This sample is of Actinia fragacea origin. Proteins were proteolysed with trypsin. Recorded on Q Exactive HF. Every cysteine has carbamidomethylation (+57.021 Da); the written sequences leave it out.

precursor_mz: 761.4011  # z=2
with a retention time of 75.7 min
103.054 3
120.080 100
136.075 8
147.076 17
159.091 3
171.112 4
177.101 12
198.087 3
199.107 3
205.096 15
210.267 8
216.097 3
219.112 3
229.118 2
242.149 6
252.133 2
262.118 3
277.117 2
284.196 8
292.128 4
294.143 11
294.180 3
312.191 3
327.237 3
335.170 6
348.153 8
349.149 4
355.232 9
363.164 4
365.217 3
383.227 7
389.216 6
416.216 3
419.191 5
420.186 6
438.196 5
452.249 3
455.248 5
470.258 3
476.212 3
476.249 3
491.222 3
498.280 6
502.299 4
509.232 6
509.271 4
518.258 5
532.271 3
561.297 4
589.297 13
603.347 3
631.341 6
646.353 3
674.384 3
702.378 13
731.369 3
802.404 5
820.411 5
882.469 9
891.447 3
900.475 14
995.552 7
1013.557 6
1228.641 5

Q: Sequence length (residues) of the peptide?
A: Residues: 16.

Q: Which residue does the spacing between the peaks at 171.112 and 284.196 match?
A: A difference of 113.084 is observed; it matches leucine or isoleucine (L/I), residue mass 113.084.

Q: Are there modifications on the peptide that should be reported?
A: No modification to report.

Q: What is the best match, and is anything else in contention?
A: IGIAFEAPTIASGFGA (very strong)

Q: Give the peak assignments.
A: Imm-F (120.080); y_2 (147.076); b_2 (171.112); int. GF-CO (177.101); int. ASG-H2O (198.087); int. PT (199.107); int. GF (205.096); int. ASG (216.097); int. AF (219.112); int. GIA (242.149); int. GFG (262.118); int. FE (277.117); b_3 (284.196); int. SGF (292.128); y_3 (294.143); int. PTI-H2O (294.180); int. PTI (312.191); a_4 (327.237); int. AFE (348.153); int. SGFG (349.149); b_4 (355.232); int. ASGF (363.164); int. APTI (383.227); int. GIAF (389.216); int. AFEA (419.191); y_5-H2O (420.186); y_5 (438.196); int. PTIAS (470.258); y_6-H2O (491.222); b_5 (502.299); y_6 (509.232); a_6 (603.347); b_6 (631.341); a_7 (674.384); b_7 (702.378); y_9-H2O (802.404); y_9 (820.411); b_9-H2O (882.469); y_10 (891.447); b_9 (900.475); b_10-H2O (995.552); b_10 (1013.557); b_13 (1228.641)